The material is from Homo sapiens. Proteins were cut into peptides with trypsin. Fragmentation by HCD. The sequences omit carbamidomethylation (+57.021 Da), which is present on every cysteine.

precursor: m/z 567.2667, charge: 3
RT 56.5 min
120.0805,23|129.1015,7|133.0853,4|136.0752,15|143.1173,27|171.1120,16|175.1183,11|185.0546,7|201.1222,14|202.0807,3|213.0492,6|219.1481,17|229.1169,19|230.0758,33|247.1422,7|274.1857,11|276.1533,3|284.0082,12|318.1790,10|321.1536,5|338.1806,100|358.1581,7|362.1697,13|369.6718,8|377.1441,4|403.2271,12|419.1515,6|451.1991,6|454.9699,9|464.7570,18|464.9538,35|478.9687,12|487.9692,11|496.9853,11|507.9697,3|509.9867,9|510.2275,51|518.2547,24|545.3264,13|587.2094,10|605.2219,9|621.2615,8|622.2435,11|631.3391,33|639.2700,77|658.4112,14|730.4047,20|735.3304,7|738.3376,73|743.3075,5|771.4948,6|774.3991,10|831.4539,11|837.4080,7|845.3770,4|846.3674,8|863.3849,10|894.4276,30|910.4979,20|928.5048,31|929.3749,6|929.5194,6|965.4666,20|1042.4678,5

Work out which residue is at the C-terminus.
Arginine, i.e. R.

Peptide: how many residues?
A total of 16 residues.

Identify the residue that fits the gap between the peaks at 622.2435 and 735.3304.
Difference 113.0869, in line with leucine or isoleucine (L/I) (residue mass 113.0841).

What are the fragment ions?
- y1, 175.1183
- y2, 338.1806
- y4, 510.2275
- y5, 639.2700
- y6, 738.3376
- y6++, 369.6718
- y7, 837.4080
- y8, 894.4276
- y9, 965.4666
- b2, 230.0758
- b3, 377.1441
- b6, 622.2435
- b7, 735.3304
- b9, 863.3849
- y2-NH3, 321.1536
- y5-H2O, 621.2615
- b2-NH3, 213.0492
- b6-NH3, 605.2219
- b9-H2O, 845.3770
- a2, 202.0807
- int(VE-CO), 201.1222
- int(VE), 229.1169
- imm(F), 120.0805
- imm(Y), 136.0752

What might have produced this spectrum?
DNFSSAIAGVVEGDYR
Probability correct: 99%

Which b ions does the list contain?
b2, b3, b6, b7 and b9.

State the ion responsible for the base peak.
m/z 338.1806 = y2; the last 2 residues (YR), charge 1+.